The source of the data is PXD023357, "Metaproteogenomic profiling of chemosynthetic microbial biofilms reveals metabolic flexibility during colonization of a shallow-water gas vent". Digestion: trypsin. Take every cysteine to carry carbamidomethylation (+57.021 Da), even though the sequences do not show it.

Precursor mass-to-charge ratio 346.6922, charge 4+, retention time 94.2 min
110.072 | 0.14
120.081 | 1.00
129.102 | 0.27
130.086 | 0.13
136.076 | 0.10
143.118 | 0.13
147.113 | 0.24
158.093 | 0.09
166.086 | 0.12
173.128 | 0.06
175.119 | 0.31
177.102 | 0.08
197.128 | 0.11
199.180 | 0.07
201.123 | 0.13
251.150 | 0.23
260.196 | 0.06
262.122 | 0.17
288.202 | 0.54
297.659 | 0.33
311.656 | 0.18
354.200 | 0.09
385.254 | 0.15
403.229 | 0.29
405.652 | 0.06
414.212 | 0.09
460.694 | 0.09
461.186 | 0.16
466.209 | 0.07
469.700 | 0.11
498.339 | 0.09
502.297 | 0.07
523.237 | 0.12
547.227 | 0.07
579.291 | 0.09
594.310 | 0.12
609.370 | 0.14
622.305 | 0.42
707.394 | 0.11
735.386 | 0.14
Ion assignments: 175.119 is y1; 288.202 is y2; 403.229 is y3; 502.297 is y4; 523.237 is b5; 262.122 is b5^2+; 622.305 is b6; 311.656 is b6^2+; 735.386 is b7; 158.093 is y1-NH3; 594.310 is a6; 707.394 is a7; 110.072 is immonium H; 120.081 is immonium F
Proposed peptide: RDHGGVIFVDLR
Confidence: moderate, 75%
Other possibilities: RDHGGVLFVDLR - very weak, 25%
The I/L forms fit the peaks equally well.
Observed mass: 1382.740 Da